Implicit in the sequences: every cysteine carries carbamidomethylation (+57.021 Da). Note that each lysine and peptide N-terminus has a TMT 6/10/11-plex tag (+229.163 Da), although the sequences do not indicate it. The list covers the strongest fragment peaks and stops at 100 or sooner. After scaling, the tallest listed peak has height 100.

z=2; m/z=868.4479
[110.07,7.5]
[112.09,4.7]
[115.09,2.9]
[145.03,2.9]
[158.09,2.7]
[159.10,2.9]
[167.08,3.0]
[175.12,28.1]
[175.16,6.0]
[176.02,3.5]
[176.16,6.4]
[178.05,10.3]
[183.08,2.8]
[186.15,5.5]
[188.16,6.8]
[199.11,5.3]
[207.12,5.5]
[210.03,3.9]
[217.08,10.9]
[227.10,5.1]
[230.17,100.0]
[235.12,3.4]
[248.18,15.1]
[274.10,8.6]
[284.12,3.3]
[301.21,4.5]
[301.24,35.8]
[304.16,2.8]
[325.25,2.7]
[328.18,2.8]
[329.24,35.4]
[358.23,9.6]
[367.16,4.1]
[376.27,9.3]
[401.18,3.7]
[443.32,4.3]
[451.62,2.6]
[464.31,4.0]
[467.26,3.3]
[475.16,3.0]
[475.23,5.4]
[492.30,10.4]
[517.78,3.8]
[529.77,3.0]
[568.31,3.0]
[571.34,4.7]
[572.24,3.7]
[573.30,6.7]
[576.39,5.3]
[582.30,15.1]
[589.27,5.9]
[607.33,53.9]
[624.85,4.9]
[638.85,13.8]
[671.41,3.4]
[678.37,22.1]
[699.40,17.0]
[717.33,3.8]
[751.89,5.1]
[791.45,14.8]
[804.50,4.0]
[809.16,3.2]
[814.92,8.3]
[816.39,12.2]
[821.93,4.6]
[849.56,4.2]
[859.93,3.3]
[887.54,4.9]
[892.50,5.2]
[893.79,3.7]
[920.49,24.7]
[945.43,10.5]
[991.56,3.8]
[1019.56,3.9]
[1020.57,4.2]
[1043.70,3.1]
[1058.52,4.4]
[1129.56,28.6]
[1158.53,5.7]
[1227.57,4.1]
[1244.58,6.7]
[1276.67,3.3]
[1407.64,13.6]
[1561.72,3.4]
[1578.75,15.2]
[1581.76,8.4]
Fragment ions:
imm(R-NH3)	112.09
y1-NH3+	158.09
y1+	175.12
cleaved tag	230.17
a1+	301.24
y2+	304.16
b1+	329.24
y3-NH3+	401.18
a2+	464.31
y4+	475.23
b2+	492.30
y5-NH3+	572.24
y5+	589.27
b3+	607.33
b4+	678.37
y6+	717.33
b5+	791.45
y7+	816.39
parent-NH3++	859.93
a6+	892.50
b6+	920.49
y8+	945.43
a7+	991.56
b7+	1019.56
b7+ isotope	1020.57
y9+	1058.52
y10+	1129.56
y11+	1244.58
y12+	1407.64
Plausible peptides:
1. VYDALEVQNGNER (99%)
Molecular formula: C71[13C]4H119N20[15N]O26; Calculated monoisotopic mass: 1734.8740 Da; Precursor error: +4.2 ppm; Share of listed intensity explained: 58%; Measured neutral mass: 1734.881 Da

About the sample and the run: The digestion used trypsin.